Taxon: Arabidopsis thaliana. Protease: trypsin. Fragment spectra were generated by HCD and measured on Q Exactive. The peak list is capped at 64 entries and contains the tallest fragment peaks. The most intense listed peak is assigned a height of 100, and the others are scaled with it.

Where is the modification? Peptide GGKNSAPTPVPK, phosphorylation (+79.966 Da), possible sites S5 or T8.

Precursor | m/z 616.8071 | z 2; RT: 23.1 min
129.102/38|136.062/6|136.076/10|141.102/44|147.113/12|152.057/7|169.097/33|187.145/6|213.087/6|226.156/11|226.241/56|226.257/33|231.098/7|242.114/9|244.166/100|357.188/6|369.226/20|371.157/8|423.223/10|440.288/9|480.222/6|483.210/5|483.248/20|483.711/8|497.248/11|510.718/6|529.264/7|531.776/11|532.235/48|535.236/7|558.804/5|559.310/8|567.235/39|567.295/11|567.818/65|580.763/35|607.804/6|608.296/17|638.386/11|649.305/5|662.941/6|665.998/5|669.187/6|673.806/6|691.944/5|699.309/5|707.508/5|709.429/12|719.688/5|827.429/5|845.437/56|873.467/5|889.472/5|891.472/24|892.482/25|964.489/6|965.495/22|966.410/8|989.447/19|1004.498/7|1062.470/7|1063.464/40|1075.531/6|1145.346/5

y6 at 638.386 and y7 at 709.429 will fit S5 but will not fit T8. So it is S5: GGKNS[+79.9663]APTPVPK.

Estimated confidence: very high
Peak assignments:
* 244.166 = y2
* 567.818 = p-H3PO4^2+
* 129.102 = y1-H2O
* 892.482 = y9-H3PO4
* 891.472 = b10-H3PO4
* 989.447 = b10
* 608.296 = p-NH3^2+
* 709.429 = y7
* 147.113 = y1
* 638.386 = y6
* 226.156 = y2-H2O
* 497.248 = b6-H3PO4
* 440.288 = y4
* 535.236 = b11-NH3^2+
* 607.804 = p-H2O^2+
* 357.188 = b4